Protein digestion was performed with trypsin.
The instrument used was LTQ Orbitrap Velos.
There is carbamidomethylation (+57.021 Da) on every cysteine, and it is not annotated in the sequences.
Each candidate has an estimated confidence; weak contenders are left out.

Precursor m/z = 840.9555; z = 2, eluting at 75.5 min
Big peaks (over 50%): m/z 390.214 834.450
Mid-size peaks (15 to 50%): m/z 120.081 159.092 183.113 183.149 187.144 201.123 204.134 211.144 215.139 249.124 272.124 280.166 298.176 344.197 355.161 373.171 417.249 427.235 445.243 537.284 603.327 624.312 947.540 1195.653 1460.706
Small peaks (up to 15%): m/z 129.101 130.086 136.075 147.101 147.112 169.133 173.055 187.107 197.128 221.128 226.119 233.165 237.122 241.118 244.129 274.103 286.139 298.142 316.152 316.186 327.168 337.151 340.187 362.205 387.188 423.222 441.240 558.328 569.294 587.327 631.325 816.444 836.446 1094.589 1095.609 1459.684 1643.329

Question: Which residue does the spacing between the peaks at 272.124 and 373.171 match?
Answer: With a residue mass of 101.048, threonine (T) matches the gap of 101.047.

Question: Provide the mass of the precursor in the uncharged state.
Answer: First m/z − 1.00728, then × 2: 1679.896 Da.

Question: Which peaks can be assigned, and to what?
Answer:
ion	m/z
y1	147.112
y2	204.134
y3	390.214
y4	537.284
y5	624.312
y7	834.450
y8	947.540
y9	1094.589
y10	1195.653
b2	173.055
b3	272.124
b4	373.171
y1-H2O	129.101
y1-NH3	130.086
y2-NH3	187.107
y7-H2O	816.444
b4-H2O	355.161
b6-H2O	569.294
a3	244.129
VT-H2O internal	183.113
LP-CO internal	183.149
TL-CO internal	187.144
TL-H2O internal	197.128
VT internal	201.123
LP internal	211.144
TL internal	215.139
TF-CO internal	221.128
TF internal	249.124
PLS-H2O internal	280.166
PLS internal	298.176
DVT internal	316.152
TLT internal	316.186
LTF-H2O internal	344.197
LTF internal	362.205
PLSF internal	445.243
PLSFW internal	631.325
imm. F	120.081
imm. W	159.092

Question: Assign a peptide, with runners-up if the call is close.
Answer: GDVTLTFLPLSFWGK
Estimated confidence: confident, 99%

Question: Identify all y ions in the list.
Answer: y1, y2, y3, y4, y5, y7, y8, y9 and y10.

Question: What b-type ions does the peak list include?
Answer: b2, b3 and b4.

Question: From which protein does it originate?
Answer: CD109 antigen (CD109, Q6YHK3), residues 262 to 276.

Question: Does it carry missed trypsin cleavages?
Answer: No, none.